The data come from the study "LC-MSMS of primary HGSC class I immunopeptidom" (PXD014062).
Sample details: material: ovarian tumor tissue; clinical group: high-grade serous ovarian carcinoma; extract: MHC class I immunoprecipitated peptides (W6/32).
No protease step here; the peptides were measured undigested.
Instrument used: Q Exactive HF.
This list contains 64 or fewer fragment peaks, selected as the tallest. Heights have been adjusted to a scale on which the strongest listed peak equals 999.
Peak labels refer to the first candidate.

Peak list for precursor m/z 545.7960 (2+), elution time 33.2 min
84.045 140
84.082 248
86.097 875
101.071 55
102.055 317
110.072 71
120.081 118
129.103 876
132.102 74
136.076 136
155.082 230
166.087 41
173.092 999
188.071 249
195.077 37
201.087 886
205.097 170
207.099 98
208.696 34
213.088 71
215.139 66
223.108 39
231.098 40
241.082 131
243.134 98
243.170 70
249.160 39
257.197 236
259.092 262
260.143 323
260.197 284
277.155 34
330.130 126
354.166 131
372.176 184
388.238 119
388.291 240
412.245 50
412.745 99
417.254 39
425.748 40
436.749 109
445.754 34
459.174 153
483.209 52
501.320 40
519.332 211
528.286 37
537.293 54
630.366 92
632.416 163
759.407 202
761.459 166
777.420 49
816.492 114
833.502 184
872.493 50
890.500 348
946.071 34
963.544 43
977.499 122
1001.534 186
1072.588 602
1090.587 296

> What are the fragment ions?
imm(E-H2O)	84.045
imm(K-NH3)	84.082
imm(L/I)	86.097
imm(E)	102.055
y1	132.102
a2	173.092
b2	201.087
internal-EI-CO	215.139
internal-EE-CO	231.098
internal-EE-H2O	241.082
internal-EI	243.134
y2-NH3	243.170
internal-KK	257.197
internal-EE	259.092
internal-MK	260.143
y2	260.197
b3	330.130
internal-EEI-H2O	354.166
internal-EEI	372.176
internal-MKK	388.238
y3	388.291
y7-H2O(2+)	436.749
y7(2+)	445.754
b4	459.174
y4-H2O	501.320
y4	519.332
y5	632.416
y6	761.459
y7-H2O	872.493
y7	890.500
y8-H2O	1001.534
p	1090.587

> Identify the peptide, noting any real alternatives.
AEEEIMKKI (0.99)

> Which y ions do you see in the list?
y1, y2, y3, y4, y5, y6 and y7.

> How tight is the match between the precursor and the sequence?
m/z calculated: 545.7943. Resulting error: +3.2 ppm.